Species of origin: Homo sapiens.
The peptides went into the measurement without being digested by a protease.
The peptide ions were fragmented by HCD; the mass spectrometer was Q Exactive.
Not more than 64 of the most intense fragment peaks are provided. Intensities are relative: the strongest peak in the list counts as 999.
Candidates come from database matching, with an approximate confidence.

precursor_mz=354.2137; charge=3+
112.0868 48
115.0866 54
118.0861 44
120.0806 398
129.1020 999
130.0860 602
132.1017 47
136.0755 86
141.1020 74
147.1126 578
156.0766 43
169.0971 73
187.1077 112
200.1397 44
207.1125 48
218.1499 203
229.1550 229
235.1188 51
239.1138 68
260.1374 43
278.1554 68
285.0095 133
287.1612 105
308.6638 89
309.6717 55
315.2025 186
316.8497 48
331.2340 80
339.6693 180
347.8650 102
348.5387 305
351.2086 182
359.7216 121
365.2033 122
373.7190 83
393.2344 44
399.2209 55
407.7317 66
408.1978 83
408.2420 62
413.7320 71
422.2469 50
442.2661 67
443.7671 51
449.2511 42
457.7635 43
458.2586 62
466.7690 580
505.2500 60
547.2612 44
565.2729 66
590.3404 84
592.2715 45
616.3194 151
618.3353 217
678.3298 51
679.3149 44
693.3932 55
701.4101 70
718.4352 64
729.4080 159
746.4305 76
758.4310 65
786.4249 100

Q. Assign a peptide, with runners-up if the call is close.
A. {"KFRSNLPAK": 0.99}

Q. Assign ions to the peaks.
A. [(112.0868, "imm R-NH3"), (120.0806, "imm F"), (129.1020, "y1-H2O"), (130.0860, "y1-NH3"), (141.1020, "int. PA-CO"), (147.1126, "y1"), (169.0971, "int. PA"), (200.1397, "y2-H2O"), (218.1499, "y2"), (308.6638, "b5-NH3(2+)"), (315.2025, "y3"), (348.5387, "precursor-NH3(3+)"), (365.2033, "b6-NH3(2+)"), (373.7190, "b6(2+)"), (393.2344, "y7(2+)"), (413.7320, "b7-NH3(2+)"), (422.2469, "b7(2+)"), (449.2511, "b8-NH3(2+)"), (457.7635, "b8(2+)"), (458.2586, "y8-NH3(2+)"), (466.7690, "y8(2+)"), (505.2500, "int. FRSN"), (616.3194, "b5-NH3"), (718.4352, "a6"), (729.4080, "b6-NH3"), (746.4305, "b6")]